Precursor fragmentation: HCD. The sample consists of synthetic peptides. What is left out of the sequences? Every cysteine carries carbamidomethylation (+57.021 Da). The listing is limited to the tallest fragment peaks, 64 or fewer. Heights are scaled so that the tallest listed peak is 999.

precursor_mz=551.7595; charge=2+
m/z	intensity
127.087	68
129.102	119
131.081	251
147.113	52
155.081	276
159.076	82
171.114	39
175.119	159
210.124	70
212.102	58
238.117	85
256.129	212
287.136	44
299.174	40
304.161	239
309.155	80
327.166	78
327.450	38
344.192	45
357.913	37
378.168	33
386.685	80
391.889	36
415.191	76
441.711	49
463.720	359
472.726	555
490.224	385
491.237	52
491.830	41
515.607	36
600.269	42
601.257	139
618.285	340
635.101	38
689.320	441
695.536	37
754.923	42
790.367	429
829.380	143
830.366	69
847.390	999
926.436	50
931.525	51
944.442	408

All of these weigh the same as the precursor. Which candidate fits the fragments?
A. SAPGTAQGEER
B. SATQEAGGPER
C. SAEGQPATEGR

Which one? A, SAPGTAQGEER. Series b and y, matched ions: 11 for A, 5 for B and 4 for C.

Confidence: 0.99
Interpreted peaks: y1 (175.12); y2 (304.16); y4 (490.22); y5 (618.29); y6 (689.32); y7 (790.37); y8 (847.39); y9 (944.44); y9²⁺ (472.73); b2 (159.08); b3 (256.13); y2-NH3 (287.14); y3-H2O (415.19); y5-H2O (600.27); y5-NH3 (601.26); y7-H2O²⁺ (386.69); y8-H2O (829.38); y8-NH3 (830.37); y9-H2O (926.44); y9-H2O²⁺ (463.72); b3-H2O (238.12); a2 (131.08); int(PG-CO) (127.09); int(PG) (155.08); int(APGT) (327.17)